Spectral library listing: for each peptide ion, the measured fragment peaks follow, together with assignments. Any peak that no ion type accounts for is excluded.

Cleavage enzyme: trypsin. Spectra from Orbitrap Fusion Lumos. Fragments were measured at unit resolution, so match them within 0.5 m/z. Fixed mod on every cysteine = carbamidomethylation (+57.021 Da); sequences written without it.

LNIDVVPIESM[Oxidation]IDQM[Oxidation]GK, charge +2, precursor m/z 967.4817
129.14 (28%) "y(1)-H2O"
147.17 (20%) "y(1)"
186.09 (25%) "y(2)-H2O"
200.15 (28%) "a(2)"
211.18 (24%) "b(2)-NH3"
228.21 (100%) "b(2)"
333.23 (35%) "y(3)-H2O"
341.19 (22%) "b(3)"
439.22 (23%) "b(4)-NH3"
456.25 (34%) "b(4)"
479.34 (22%) "y(4)"
538.29 (20%) "b(5)-NH3"
555.41 (49%) "b(5)"
594.19 (21%) "y(5)"
1280.60 (32%) "y(11)"
Confidence: 99%

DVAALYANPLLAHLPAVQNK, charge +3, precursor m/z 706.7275
110.13 (18%) "immonium H"
129.19 (27%) "y(1)-H2O"
136.09 (29%) "immonium Y"
187.20 (75%) "a(2)"
215.19 (62%) "b(2)"
261.17 (16%) "y(2)"
286.22 (54%) "b(3)"
357.21 (45%) "b(4)"
650.98 (29%) "y(12)++"
656.45 (39%) "y(6)"
743.52 (34%) "y(14)++"
825.00 (35%) "y(15)++"
881.58 (17%) "y(16)++"
888.52 (100%) "y(8)-H2O"
889.53 (40%) "y(8)-H2O iso1"
906.55 (18%) "y(8)"
977.56 (16%) "y(9)"
1090.59 (17%) "y(10)"
Confidence: 99%

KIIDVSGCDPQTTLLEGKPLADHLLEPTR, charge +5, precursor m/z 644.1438
355.29 (46%) "b(3)"
373.28 (57%) "y(3)"
433.29 (35%) "y(7)++"
470.36 (37%) "b(4)"
563.68 (73%) "y(15)+++"
569.40 (81%) "b(5)"
615.34 (80%) "y(5)"
616.35 (34%) "y(5) iso1"
631.42 (100%) "y(11)++"
635.12 (76%) "y(17)+++"
668.85 (44%) "y(18)+++"
724.04 (45%) "y(13)++"
728.45 (50%) "y(6)"
743.81 (76%) "y(20)+++"
782.45 (33%) "y(21)+++"
788.66 (57%) "y(14)++"
844.89 (47%) "y(15)++"
988.49 (64%) "b(9)"
1002.61 (37%) "y(18)++"
Confidence: 99%